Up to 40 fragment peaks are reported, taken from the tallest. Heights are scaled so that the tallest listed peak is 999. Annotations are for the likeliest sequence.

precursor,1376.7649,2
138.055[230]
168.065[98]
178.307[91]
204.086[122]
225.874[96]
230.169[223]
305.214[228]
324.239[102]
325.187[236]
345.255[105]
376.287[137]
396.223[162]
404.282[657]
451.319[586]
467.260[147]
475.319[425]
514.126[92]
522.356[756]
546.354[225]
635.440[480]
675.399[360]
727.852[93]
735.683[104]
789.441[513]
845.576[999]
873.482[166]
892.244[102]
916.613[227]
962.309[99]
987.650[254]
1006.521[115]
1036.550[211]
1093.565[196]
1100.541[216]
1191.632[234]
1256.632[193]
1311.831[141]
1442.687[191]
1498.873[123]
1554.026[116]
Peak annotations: y1 +K[+304.2071] at 451.319 | y2 +A at 522.356 | y3 +I at 635.440 | y5 +PI at 845.576 | y6 +A at 916.613 | y7 +A at 987.650 | y10 +PVQ at 1311.831 | b1 +[+304.2071]-V at 404.282 | b2 +A at 475.319 | b3 +A at 546.354 | b4 +E at 675.399 | b5 +N at 789.441 | b9-64 at 1191.632 | a1 at 376.287 | internal-PVQ at 325.187 | internal-PVQA at 396.223 | internal-PVQAA at 467.260 | whole tag at 305.214
Call: [+304.2071]-VAAENM[+15.9949]YGVGEPVQAAPIIAK[+304.2071] (0.99)
Modifications: a TMTpro tag on the N-terminus, oxidation on M6 and a TMTpro tag on K21
Matched intensity: 69%
Cleavages seen: 12 of 20
Taxon: Mus musculus
Precursor neutral mass: 2751.515 Da
Order not fixed by the main ion series: M6-E11, P12-Q14, P17-I18

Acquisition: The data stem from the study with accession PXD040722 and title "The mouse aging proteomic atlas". Material from Mus musculus was analysed. Experimental condition: strain: C57BL/6J; genotype: wild type; mixed in run: ages 6, 15, 24 and 30 months. Enzymatic digestion was performed using trypsin. The mass spectrometer used for acquisition was Orbitrap Fusion Lumos.